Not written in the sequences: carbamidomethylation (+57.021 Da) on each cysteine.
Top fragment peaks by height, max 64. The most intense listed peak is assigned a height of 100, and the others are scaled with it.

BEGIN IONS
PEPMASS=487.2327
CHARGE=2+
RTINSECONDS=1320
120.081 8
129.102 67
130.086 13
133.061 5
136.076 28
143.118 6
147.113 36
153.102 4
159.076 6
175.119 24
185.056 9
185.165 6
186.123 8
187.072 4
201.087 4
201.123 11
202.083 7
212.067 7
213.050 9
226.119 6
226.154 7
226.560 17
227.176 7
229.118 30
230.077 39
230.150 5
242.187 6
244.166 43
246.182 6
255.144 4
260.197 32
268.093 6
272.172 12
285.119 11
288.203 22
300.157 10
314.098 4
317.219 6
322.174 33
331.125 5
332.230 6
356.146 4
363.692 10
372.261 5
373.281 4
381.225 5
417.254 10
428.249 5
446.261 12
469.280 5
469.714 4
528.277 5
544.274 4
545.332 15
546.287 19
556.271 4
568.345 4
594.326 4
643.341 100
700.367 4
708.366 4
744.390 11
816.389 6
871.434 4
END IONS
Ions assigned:
* 175.12 = y1 +R
* 288.20 = y2 +I
* 546.29 = y4 +EE
* 643.34 = y5 +P
* 322.17 = y5 2+
* 744.39 = y6 +T
* 230.08 = b2 +DN
* 331.13 = b3 +T
* 528.28 = y4-H2O
* 363.69 = y6-H2O 2+
* 212.07 = b2-H2O
* 213.05 = b2-NH3
* 314.10 = b3-NH3
* 202.08 = a2
* 356.15 = internal-PEE
Peptide matches:
* DNTPEEIR (confidence 98%)
Formula: C39H64N12O17; Calculated monoisotopic mass: 972.4512 Da; Mass error: -0.4 ppm; Backbone bonds with an ion: 5 of 7; Measured neutral mass: 972.451 Da; Termini: one end was not made by the enzyme; Order not shown by the fragments: D1-N2

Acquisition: Sample origin: Fervidobacterium pennivorans DSM 9078. The sample: strain: DSM 9078; genome: CP003260. Proteolytic enzyme: trypsin. Spectrometer: Orbitrap Exploris 480.